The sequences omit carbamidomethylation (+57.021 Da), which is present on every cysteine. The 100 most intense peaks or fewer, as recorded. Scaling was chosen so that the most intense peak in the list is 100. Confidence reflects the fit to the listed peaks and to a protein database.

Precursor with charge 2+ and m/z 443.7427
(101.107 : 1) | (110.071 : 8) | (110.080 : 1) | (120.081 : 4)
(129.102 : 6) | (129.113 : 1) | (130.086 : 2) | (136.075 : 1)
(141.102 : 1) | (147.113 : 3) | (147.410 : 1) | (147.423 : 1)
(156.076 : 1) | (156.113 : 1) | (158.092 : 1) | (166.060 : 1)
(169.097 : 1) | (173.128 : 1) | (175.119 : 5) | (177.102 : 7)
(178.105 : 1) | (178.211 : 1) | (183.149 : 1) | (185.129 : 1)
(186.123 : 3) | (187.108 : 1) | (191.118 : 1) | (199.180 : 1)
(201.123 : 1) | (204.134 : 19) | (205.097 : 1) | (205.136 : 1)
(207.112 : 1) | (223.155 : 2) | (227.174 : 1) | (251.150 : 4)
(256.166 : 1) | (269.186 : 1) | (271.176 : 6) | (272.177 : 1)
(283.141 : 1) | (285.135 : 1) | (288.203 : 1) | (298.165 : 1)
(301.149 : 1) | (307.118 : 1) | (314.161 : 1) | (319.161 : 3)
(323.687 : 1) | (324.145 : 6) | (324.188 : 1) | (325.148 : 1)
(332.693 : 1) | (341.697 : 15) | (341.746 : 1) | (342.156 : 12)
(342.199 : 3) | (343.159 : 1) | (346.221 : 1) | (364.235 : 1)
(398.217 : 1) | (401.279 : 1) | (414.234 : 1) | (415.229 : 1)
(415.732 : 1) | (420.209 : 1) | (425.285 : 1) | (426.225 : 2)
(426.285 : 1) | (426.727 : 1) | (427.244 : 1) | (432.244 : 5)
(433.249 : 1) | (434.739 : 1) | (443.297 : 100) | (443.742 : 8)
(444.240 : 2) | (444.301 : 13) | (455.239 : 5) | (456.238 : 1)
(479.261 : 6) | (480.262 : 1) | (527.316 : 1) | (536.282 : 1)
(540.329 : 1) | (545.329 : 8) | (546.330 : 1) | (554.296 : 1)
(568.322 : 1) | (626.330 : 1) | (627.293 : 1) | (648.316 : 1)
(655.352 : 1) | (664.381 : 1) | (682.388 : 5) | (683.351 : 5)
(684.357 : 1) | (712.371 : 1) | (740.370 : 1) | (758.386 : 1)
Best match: GFHLLDGK - near certain, 99%
Calculated mass: 885.4709 Da; Mass error: -0.0 ppm; Explained intensity: 53%; Backbone bonds with an ion: 7 of 7; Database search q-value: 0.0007; Observed mass: 885.471 Da; Peptide ends: one end was not made by the enzyme; Order not shown by the fragments: none
Explained peaks: 101.11 -> imm(K), 110.07 -> imm(H), 120.08 -> imm(F), 129.10 -> y1-H2O, 130.09 -> y1-NH3, 147.11 -> y1, 177.10 -> a2, 178.11 -> a2 isotope, 186.12 -> y2-H2O, 187.11 -> y2-NH3, 199.18 -> internal LL-CO, 204.13 -> y2, 205.10 -> b2, 205.14 -> y2 isotope, 223.16 -> internal HL-CO, 227.17 -> internal LL, 251.15 -> internal HL, 285.14 -> internal FH, 301.15 -> y3-H2O, 314.16 -> a3, 319.16 -> y3, 324.15 -> b3-H2O, 325.15 -> b3-H2O isotope, 332.69 -> y6-H2O(2+), 341.70 -> y6(2+), 342.16 -> b3, 342.20 -> internal LLD, 343.16 -> b3 isotope, 364.24 -> internal HLL, 398.22 -> internal FHL, 414.23 -> y4-H2O, 415.23 -> y7(2+), 415.73 -> y7(2+) isotope, 427.24 -> a4, 432.24 -> y4, 433.25 -> y4 isotope, 434.74 -> p-H2O(2+), 443.74 -> p(2+), 444.24 -> p(2+) isotope, 455.24 -> b4, 456.24 -> b4 isotope, 479.26 -> internal HLLD, 480.26 -> internal HLLD isotope, 527.32 -> y5-H2O, 540.33 -> a5, 545.33 -> y5, 546.33 -> y5 isotope, 568.32 -> b5, 655.35 -> a6, 664.38 -> y6-H2O, 682.39 -> y6, 683.35 -> b6, 684.36 -> b6 isotope, 712.37 -> a7, 740.37 -> b7

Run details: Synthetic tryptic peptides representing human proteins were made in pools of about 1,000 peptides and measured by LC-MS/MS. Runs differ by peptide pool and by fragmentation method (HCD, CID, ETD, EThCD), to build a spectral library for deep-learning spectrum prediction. Experimental condition: run type: standard; material: synthetic tryptic peptide pool. The fragmentation method was HCD, and the measurements were made on Orbitrap Fusion ETD. The peptides are synthetic standards.